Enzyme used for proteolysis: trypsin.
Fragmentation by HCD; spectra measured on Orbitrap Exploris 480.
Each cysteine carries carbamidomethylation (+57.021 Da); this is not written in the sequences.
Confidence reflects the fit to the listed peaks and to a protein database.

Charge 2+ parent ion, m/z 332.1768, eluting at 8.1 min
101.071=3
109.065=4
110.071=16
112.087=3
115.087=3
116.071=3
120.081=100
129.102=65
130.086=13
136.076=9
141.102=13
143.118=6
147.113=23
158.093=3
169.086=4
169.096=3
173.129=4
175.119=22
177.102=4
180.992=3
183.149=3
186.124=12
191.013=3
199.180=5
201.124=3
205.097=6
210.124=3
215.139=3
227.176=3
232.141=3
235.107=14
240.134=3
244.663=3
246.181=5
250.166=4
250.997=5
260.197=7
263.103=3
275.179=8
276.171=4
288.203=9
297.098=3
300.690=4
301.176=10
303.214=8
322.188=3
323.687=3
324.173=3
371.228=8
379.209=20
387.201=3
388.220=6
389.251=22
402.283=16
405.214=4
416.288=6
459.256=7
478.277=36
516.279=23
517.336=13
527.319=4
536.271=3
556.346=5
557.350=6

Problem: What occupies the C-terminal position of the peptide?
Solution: K, lysine.

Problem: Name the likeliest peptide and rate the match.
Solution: FGAGPSK 90%

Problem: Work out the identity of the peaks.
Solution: 120.08 [imm(F)], 129.10 [y1-H2O+], 130.09 [y1-NH3+], 147.11 [y1+], 177.10 [a2+], 205.10 [b2+], 388.22 [y4+], 459.26 [y5+], 516.28 [y6+]

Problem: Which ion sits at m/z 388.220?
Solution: m/z 388.220 corresponds to y4+, i.e. the last 4 residues (GPSK), charge 1+.

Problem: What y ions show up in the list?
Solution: y1, y4, y5 and y6.